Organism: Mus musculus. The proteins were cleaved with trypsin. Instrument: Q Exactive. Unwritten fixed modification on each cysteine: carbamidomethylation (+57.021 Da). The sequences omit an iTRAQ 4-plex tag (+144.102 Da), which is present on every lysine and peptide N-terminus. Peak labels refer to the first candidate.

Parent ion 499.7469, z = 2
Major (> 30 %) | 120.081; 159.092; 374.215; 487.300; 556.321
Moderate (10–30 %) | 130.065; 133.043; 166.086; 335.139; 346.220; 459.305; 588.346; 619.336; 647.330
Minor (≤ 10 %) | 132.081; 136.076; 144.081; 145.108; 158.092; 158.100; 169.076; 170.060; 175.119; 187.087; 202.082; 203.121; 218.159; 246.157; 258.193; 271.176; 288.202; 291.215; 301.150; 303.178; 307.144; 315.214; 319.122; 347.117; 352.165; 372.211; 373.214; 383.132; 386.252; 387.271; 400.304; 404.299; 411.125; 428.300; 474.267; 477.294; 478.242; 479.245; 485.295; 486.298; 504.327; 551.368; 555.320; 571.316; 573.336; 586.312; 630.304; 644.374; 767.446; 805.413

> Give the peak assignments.
y1 166.086
y2 352.165
b1 246.157
b2 303.178
b3 374.215
b4 487.300
b5 647.330
a1 218.159
a3 346.220
a4 459.305
a5 619.336
CW-CO internal 319.122
CW internal 347.117
imm F 120.081
imm C(cam) 133.043
imm W 159.092
intact tag 145.108

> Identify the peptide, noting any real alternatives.
- TGALCWF [98%]

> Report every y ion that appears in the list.
y1 and y2.

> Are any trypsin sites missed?
No, none.